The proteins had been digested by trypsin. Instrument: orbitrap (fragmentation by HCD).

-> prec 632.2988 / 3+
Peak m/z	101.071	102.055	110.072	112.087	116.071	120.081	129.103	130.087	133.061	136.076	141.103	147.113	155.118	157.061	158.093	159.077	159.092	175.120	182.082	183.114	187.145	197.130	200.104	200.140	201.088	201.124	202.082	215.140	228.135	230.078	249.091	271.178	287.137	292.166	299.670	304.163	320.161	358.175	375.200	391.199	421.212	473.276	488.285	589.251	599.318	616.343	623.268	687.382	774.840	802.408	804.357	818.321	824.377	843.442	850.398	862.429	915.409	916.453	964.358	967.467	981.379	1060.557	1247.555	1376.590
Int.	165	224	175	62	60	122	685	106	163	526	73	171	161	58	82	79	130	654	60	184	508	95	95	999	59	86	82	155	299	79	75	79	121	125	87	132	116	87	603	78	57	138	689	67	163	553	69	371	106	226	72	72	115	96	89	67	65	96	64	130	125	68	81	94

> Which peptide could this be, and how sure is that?
NLYKESDENDAQIAER
Confidence in the match: 99%
Competing matches: nothing close

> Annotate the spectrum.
{"200.140": "a2", "488.285": "y4", "175.120": "y1", "375.200": "y3", "616.343": "y5", "136.076": "imm. Y", "687.382": "y6", "228.135": "b2", "802.408": "y7", "102.055": "imm. E", "101.071": "imm. Q", "599.318": "y5-NH3", "304.163": "y2", "292.166": "int(YK)", "287.137": "y2-NH3", "916.453": "y8", "200.104": "int(AQ)", "1376.590": "y12", "850.398": "b7", "358.175": "y3-NH3", "299.670": "y5-H2O++", "202.082": "int(ND-CO)", "158.093": "y1-NH3", "1247.555": "y11", "230.078": "int(ND)", "391.199": "b3", "112.087": "imm. R-NH3", "201.088": "int(AE)", "421.212": "int(YKE)"}